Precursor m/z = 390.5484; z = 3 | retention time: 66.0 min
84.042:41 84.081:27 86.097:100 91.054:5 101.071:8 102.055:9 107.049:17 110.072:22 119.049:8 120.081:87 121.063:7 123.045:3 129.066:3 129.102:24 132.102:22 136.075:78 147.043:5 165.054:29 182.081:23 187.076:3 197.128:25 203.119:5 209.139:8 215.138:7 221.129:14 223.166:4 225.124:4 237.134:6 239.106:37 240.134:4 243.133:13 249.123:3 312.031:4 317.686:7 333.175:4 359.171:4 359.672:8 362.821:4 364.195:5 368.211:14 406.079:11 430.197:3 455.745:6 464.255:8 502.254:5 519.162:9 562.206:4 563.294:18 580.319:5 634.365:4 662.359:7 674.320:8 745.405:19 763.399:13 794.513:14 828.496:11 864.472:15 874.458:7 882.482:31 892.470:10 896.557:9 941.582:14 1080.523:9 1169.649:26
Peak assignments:
132.102  y1 +L
563.294  b4
662.359  b5 +V
763.399  b6 +T
455.745  b7^2+ +F
243.133  y2-17
745.405  b6-18
892.470  b7-18
634.365  a5
84.081  imm K-17
86.097  imm L/I
101.071  imm Q
120.081  imm F
136.075  imm Y
Top hit: RYKDVTFQL [confident, 99%]
Mods: none | Formula: C54H84N14O15 | Theoretical neutral mass: 1168.6241 Da | Precursor mass error: -0.6 ppm | Share of listed intensity explained: 43% | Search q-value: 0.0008 | Precursor neutral mass: 1168.623 Da

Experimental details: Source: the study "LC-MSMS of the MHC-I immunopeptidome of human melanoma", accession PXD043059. The sample was sourced from Homo sapiens. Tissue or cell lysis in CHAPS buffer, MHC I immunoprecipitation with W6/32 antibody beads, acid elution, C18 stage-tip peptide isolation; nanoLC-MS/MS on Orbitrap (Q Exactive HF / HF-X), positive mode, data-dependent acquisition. The sample: extract: MHC class I immunoprecipitated peptides. Enzyme field: none; sample not digested.